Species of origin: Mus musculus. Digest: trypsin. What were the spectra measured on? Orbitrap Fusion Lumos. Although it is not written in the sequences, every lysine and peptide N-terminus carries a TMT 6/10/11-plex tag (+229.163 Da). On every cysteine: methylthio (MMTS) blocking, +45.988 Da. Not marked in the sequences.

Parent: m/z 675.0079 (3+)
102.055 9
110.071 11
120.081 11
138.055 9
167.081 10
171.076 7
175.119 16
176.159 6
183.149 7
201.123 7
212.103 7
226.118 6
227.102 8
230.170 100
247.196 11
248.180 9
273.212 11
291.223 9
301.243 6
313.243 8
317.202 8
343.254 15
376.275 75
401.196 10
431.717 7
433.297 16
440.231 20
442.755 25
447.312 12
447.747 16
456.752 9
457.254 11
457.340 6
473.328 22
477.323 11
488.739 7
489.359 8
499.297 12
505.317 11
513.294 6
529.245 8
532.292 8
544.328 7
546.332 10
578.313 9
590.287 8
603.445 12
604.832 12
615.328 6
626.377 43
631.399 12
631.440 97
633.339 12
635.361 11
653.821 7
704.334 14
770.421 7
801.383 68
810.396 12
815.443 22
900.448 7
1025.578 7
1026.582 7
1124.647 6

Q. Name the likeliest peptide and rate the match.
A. SSQTLS(+79.97)PLVPNSGPSSR
Estimated confidence: 98%

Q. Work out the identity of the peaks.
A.
  175.12 y1
  230.17 whole tag
  317.20 b1
  401.20 y8(2+)
  532.29 b3
  590.29 y6
  615.33 b4-H2O
  633.34 b4
  704.33 y7
  801.38 y8
  810.40 y15(2+)
  815.44 b6-H3PO4
  900.45 y9
  1025.58 b8-H3PO4
  1026.58 b8-H3PO4 isotope
  1124.65 b9-H3PO4